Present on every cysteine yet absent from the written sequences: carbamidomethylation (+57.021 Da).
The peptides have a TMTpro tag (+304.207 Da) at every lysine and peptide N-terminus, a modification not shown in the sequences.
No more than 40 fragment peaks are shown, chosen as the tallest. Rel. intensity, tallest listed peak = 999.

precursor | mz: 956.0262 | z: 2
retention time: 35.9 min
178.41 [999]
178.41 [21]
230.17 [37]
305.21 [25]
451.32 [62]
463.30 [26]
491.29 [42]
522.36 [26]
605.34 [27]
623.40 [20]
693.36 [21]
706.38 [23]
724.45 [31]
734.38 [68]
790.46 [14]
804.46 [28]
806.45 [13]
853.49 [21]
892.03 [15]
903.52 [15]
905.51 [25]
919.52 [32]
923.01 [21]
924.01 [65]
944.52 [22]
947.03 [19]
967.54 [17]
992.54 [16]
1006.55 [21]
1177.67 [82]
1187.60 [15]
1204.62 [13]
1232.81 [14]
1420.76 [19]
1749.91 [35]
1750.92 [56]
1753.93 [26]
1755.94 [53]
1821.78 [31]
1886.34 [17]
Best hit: WNEPLNETTAK (99%)
Monoisotopic mass: 1910.0395 Da; Precursor mass error: -0.8 ppm; Share of listed intensity explained: 25%; Bond coverage: 9 of 10; From protein: Zinc finger MYM-type protein 1 (ZMYM1, Q5SVZ6); Residues: 1001-1011; Residues whose order the peaks leave open: P4-L5
Peak identities: y8 at 1177.67; b3 at 734.38; y1 at 451.32; b1 at 491.29; y4 at 724.45; b2 at 605.34; a1 at 463.30; y2 at 522.36; cleaved tag at 305.21; a3 at 706.38; b5 at 944.52; y5 at 853.49; y3 at 623.40; y10 at 1420.76; prec-H2O(2+) at 947.03; y6 at 967.54; b7 at 1187.60

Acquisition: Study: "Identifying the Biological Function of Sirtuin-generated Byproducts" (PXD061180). The biological material was derived from Homo sapiens. Digest: trypsin. How were the spectra acquired? On Orbitrap Fusion Lumos, using HCD.